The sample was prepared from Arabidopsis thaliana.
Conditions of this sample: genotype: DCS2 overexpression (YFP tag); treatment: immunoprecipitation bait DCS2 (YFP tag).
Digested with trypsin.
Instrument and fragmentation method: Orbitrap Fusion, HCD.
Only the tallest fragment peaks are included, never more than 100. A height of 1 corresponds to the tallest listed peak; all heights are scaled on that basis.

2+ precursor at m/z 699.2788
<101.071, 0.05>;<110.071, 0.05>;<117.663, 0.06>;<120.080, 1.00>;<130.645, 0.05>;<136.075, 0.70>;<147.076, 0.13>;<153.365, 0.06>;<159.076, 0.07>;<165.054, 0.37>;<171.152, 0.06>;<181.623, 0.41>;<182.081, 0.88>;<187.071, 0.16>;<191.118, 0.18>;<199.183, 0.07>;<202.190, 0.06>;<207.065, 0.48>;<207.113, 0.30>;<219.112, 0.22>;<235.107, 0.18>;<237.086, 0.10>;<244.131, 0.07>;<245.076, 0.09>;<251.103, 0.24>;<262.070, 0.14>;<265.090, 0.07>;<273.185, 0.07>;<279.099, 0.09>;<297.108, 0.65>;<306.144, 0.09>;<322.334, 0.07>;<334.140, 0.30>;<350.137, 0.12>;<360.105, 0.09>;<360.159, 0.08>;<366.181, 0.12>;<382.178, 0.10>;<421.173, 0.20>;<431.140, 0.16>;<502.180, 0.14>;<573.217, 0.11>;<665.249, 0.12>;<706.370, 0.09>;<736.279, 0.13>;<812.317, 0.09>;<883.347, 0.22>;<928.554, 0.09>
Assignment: YAADEDAFFADY, 0.99
Modifications: none
Elemental formula: C65H80N12O23
Explained intensity: 65%
Observed mass: 1396.543 Da
Cleavage: one end was not made by the enzyme
Residues whose order the peaks leave open: Y1-A2, E5-D6, F9-A10
Fragment ions: immonium F (120.08), immonium Y (136.08), internal AD-CO (159.08), y1 (182.08), internal AD (187.07), internal AF-CO (191.12), a2 (207.11), internal AF (219.11), b2 (235.11), internal DE (245.08), y2-H2O (279.10), y2 (297.11), b3 (306.14), internal DAF (334.14), y3-H2O (350.14), internal DED (360.11), internal AFF (366.18), b4 (421.17), internal ADED (431.14), b6 (665.25), b7 (736.28), b8 (883.35)